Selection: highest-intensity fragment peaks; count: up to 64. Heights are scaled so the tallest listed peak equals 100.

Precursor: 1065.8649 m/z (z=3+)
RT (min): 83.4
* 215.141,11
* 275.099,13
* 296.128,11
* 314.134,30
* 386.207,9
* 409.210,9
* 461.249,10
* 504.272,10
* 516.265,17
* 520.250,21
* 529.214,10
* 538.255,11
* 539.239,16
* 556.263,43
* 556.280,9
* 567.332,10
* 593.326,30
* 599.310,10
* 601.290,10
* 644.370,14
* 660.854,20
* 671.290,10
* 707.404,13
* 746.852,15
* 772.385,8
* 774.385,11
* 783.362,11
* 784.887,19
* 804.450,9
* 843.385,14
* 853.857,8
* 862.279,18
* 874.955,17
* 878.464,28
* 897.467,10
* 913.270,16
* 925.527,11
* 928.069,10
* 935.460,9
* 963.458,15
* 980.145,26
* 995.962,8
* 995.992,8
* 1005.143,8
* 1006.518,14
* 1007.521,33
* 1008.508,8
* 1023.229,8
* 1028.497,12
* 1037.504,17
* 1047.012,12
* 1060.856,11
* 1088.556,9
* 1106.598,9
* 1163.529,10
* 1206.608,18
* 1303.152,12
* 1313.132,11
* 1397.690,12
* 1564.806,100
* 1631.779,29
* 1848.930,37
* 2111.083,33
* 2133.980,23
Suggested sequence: DLPTEPPYTAYVGNLPFNTVQGDIDAIFK [fairly confident]
Elemental formula: C148H219N33O46
Theoretical neutral mass: 3194.5812 Da
Precursor error: -2.6 ppm
Share of listed intensity explained: 37%
Bonds covered: 8 of 28
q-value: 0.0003
Peak identities: 386.207 internal TVQG, 409.210 b4-H2O, 538.255 b5-H2O, 556.263 b5, 593.326 y5, 660.854 y12^2, 774.385 y14-NH3^2, 878.464 y8, 1006.518 y9, 1088.556 y10-NH3, 1564.806 y14, 1631.779 b15, 1848.930 y17, 2111.083 y19

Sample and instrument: Proteins were proteolysed with trypsin. These spectra were measured on timsTOF Pro.